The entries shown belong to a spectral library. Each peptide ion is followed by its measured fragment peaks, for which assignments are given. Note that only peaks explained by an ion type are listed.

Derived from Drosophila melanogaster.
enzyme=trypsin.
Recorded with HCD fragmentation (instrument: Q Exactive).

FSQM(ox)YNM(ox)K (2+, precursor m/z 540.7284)
654.2940 : 7 <y5-64>
571.2551 : 11 <y4>
507.2541 : 8 <y4-64>
408.1923 : 9 <y3>
235.1059 : 6 <b2>
207.1122 : 23 <a2>
147.1127 : 30 <y1>
136.0757 : 38 <immonium Y>
130.0864 : 28 <y1-17>
129.1023 : 94 <y1-18>
120.0809 : 100 <immonium F>
101.0713 : 26 <immonium Q>
Certainty: 0.98

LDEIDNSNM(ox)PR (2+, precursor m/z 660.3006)
1142.4990 : 10 <y10-64>
962.4355 : 19 <y8>
898.4402 : 24 <y8-64>
849.3505 : 70 <y7>
832.3274 : 9 <y7-17>
785.3532 : 68 <y7-64>
734.3255 : 27 <y6>
717.2908 : 5 <y6-17>
670.3262 : 34 <y6-64>
628.2964 : 8 <parent-64^2>
620.2850 : 19 <y5>
556.2847 : 13 <y5-64>
533.2484 : 14 <y4>
469.2506 : 6 <y4-64>
419.2097 : 6 <y3>
358.1606 : 66 <b3>
340.1499 : 8 <b3-18>
330.1658 : 7 <a3>
272.1715 : 38 <y2>
255.1441 : 8 <y2-17>
245.0763 : 32 <internal-DE>
229.1180 : 100 <b2>
217.0818 : 6 <internal-DE-28>
201.1232 : 33 <a2>
175.1188 : 22 <y1>
102.0552 : 21 <immonium E>
Certainty: 0.99